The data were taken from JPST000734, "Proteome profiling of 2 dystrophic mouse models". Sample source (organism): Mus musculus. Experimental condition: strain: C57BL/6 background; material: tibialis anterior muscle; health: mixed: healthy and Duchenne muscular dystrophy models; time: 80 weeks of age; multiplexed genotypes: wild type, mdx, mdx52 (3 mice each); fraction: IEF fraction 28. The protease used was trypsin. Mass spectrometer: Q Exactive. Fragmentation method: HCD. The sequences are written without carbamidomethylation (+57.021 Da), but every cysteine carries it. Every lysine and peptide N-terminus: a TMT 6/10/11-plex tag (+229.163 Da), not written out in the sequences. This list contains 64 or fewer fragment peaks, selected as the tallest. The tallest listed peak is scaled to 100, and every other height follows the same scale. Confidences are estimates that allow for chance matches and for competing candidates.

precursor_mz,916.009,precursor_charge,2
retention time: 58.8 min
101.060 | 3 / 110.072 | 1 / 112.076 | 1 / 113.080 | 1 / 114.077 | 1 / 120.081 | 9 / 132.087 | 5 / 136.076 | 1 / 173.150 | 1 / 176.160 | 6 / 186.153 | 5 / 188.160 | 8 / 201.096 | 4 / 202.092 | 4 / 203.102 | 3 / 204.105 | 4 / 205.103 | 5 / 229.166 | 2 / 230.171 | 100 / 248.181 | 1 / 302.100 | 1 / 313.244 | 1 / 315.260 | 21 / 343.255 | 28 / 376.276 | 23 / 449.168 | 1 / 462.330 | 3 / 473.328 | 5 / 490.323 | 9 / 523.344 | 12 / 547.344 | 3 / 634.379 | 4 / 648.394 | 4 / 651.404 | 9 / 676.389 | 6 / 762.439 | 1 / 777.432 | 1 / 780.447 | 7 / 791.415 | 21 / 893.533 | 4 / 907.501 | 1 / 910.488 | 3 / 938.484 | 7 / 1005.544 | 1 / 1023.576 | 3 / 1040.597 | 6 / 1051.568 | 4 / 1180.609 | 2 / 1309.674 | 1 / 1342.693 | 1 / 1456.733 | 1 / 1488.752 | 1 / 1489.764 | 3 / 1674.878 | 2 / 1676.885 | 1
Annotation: 120.081 [immonium F], 230.171 [whole tag], 302.100 [internal GED], 315.260 [a1], 343.255 [b1], 376.276 [y1], 449.168 [internal FGED], 462.330 [a2], 490.323 [b2], 523.344 [y2], 547.344 [b3], 634.379 [y3-NH3], 648.394 [a4], 651.404 [y3], 676.389 [b4], 762.439 [y4-H2O], 780.447 [y4], 791.415 [b5], 893.533 [y5], 907.501 [prec-NH3++], 910.488 [a6], 938.484 [b6], 1023.576 [y6-NH3], 1040.597 [y6], 1051.568 [b7], 1180.609 [b8], 1488.752 [y10]
Sequences that fit:
#1 IFGEDFIEQFK | firm, 99%
Mods: only the fixed ones
Molecular formula: C82[13C]8H133N15[15N]2O23
Calculated monoisotopic mass: 1829.9969 Da
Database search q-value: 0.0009
From protein: Heat shock 70 kDa protein 12A (Hspa12a, Q8K0U4)
Position in protein: 362-372
Neutral mass: 1830.003 Da
Order not fixed by the main ion series: none